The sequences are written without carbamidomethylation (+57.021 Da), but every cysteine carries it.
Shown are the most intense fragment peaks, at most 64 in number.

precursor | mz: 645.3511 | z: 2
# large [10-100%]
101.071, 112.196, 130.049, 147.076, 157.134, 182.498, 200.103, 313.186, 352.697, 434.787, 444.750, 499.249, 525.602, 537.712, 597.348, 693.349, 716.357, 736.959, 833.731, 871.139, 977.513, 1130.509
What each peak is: y1 at 147.076; y5 at 499.249; y7 at 693.349; y10 at 977.513; b3 at 313.186; b6 at 597.348; b9^2 at 444.750; y1-NH3 at 130.049; y2-H2O at 200.103; a2 at 157.134; Imm-Q at 101.071
Suggested sequence: AIQGARPPPPSAQ
Reliability: moderate, 80%
Neutral mass: 1288.688 Da

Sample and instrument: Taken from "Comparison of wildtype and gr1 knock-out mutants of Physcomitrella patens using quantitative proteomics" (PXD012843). Sample origin: Physcomitrium patens. The sample: material: protonema; treatment: high light; time: 1 h; mixed genotypes: wild type background (plastid roGFP2 sensor line) and gr1 knockout. Proteins were proteolysed with trypsin. Measured on Q Exactive (HCD).